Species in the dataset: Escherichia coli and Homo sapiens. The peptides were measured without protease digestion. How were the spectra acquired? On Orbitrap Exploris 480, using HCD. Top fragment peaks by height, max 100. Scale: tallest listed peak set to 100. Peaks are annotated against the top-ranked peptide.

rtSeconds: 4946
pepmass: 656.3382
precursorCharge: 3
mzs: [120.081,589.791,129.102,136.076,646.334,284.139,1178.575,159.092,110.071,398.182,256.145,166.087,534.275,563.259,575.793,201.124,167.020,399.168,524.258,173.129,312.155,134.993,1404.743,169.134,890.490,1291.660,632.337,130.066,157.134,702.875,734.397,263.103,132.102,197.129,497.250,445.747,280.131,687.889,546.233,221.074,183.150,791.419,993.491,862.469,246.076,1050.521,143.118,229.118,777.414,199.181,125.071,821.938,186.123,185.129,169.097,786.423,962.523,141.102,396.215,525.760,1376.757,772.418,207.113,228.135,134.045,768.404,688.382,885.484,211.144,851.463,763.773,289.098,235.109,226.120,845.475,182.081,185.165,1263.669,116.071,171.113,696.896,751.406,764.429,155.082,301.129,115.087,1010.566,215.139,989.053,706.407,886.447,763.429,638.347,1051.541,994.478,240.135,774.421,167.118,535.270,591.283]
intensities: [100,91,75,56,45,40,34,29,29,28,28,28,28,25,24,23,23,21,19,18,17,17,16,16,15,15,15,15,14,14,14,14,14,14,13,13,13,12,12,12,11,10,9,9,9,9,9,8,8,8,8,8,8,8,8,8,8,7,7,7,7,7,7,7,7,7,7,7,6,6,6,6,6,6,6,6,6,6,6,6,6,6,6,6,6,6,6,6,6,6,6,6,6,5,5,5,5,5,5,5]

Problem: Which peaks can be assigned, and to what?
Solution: 166.087 is y(1), 280.131 is y(2), 563.259 is y(4), 524.258 is b(4), 734.397 is b(6), 791.419 is b(7), 396.215 is b(7)++, 890.490 is b(8), 445.747 is b(8)++, 993.491 is b(9), 497.250 is b(9)++, 1050.521 is b(10), 525.760 is b(10)++, 1178.575 is b(11), 589.791 is b(11)++, 1291.660 is b(12), 646.334 is b(12)++, 1404.743 is b(13), 702.875 is b(13)++, 751.406 is b(14)++, 263.103 is y(2)-NH3, 546.233 is y(4)-NH3, 1263.669 is a(12), 1376.757 is a(13), 143.118 is int(IG-CO), 171.113 is int(IG), 183.150 is int(PI-CO), 211.144 is int(PI), 256.145 is int(PW-CO), 284.139 is int(PW), 289.098 is int(CGQ), 301.129 is int(WN), 398.182 is int(PWN), 110.071 is imm H, 120.081 is imm F, 159.092 is imm W

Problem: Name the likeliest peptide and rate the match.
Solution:
- TRHEPIGVCGQIIPWNF	99%

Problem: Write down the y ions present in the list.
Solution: y1, y2 and y4.

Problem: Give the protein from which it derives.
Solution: Aldehyde dehydrogenase 1A1 (ALDH1A1, P00352, Homo sapiens), residues 155 to 171 (shared; other genes: 1).